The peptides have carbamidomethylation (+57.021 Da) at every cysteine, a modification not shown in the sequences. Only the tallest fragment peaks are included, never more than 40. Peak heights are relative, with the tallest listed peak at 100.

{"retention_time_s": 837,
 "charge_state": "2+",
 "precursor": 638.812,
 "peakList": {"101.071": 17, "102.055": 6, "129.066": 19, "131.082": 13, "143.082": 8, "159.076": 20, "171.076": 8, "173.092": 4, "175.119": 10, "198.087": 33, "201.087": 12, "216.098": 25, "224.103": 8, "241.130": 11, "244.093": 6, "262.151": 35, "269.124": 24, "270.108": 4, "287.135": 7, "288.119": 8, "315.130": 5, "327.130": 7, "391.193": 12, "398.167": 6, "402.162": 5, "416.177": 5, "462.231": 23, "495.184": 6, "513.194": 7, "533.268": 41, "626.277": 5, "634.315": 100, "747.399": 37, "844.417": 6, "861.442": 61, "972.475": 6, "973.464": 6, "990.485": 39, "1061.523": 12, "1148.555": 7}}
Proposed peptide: GASAENLTAAESR (confidence 99%)
Modifications: none; Elemental formula: C50H85N17O22; Calculated monoisotopic mass: 1275.6055 Da; Cleavages seen: 11 of 12; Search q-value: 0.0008; Protein match: Flagellin (fla, L7VMT1); Species: Thermoclostridium stercorarium
Peak annotations: 101.071 -> a2 | 102.055 -> immonium E | 129.066 -> b2 | 131.082 -> internal AS-CO | 143.082 -> internal AA | 159.076 -> internal AS | 173.092 -> internal TA | 175.119 -> y1 | 198.087 -> b3-H2O | 201.087 -> internal AE | 216.098 -> b3 | 244.093 -> internal EN | 262.151 -> y2 | 269.124 -> b4-H2O | 270.108 -> internal SAE-H2O | 287.135 -> b4 | 288.119 -> internal SAE | 315.130 -> internal AEN | 391.193 -> y3 | 398.167 -> b5-H2O | 402.162 -> internal SAEN | 416.177 -> b5 | 462.231 -> y4 | 513.194 -> b6-NH3 | 533.268 -> y5 | 626.277 -> b7-NH3 | 634.315 -> y6 | 747.399 -> y7 | 844.417 -> y8-NH3 | 861.442 -> y8 | 972.475 -> y9-H2O | 973.464 -> y9-NH3 | 990.485 -> y9 | 1061.523 -> y10 | 1148.555 -> y11

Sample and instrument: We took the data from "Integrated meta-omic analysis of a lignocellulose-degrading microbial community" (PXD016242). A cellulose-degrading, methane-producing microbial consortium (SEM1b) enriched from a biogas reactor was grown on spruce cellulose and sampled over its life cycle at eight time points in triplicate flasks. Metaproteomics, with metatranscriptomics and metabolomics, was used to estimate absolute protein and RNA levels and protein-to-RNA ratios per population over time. Sample details: organism: SEM1b microbial consortium (Ruminiclostridium thermocellum, Coprothermobacter proteolyticus, Methanothermobacter thermautotrophicus and others); material: cells from culture; medium: spruce cellulose medium; time: 38 h. Peptides were generated by digestion with trypsin. Note that the data were acquired on Q Exactive with HCD fragmentation.